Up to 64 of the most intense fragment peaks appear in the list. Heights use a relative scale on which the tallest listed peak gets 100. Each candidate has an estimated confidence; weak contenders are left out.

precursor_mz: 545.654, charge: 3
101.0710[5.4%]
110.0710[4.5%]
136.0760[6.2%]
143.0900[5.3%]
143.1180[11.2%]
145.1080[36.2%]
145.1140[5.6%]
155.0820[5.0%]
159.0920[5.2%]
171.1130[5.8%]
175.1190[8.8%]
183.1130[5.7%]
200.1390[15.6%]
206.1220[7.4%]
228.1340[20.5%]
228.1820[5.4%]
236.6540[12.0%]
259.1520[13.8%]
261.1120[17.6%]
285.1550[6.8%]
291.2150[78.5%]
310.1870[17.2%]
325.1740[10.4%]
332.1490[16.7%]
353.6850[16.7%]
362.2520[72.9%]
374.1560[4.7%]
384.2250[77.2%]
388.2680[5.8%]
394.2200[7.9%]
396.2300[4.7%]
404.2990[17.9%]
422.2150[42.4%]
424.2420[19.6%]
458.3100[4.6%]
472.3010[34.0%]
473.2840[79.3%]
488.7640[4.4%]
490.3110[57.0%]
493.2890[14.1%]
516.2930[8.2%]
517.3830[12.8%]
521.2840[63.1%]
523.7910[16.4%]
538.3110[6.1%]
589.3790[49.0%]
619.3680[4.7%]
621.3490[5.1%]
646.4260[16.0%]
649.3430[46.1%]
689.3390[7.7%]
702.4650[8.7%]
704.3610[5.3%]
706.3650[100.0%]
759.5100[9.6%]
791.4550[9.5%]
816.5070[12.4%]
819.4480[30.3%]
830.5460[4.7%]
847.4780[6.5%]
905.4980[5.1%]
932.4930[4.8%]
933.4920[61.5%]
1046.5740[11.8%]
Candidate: [+144.1021]-NYVQGINLVQAK[+144.1021]
P(correct): 0.99
Molecular formula: C68[13C]6H123N19[15N]2O20; Intensity explained: 71%; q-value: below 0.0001; Species: Mus musculus; Residues whose order the peaks leave open: none
Ions assigned: {"Imm-Q": 101.0710, "Imm-Y": 136.0760, "internal GI-CO": 143.1180, "tag ion": 145.1080, "internal GI": 171.1130, "internal VQ-CO": 200.1390, "internal VQ": 228.1340, "b1": 259.1520, "internal VQG": 285.1550, "y1": 291.2150, "y2": 362.2520, "a2": 394.2200, "b2": 422.2150, "y3-H2O": 472.3010, "y3-NH3": 473.2840, "y3": 490.3110, "a3": 493.2890, "b3": 521.2840, "y4": 589.3790, "a4": 621.3490, "b4": 649.3430, "b5-NH3": 689.3390, "y5": 702.4650, "b5": 706.3650, "a6": 791.4550, "y6": 816.5070, "b6": 819.4480, "a7": 905.4980, "b7": 933.4920, "b8": 1046.5740}

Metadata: Sample source (organism): Mus musculus. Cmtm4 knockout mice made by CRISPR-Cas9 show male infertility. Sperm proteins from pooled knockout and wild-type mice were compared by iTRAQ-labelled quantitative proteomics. Recorded for this sample: material: sperm; itraq mix: Cmtm4 knockout and wild type. Digested with trypsin. Run on Q Exactive.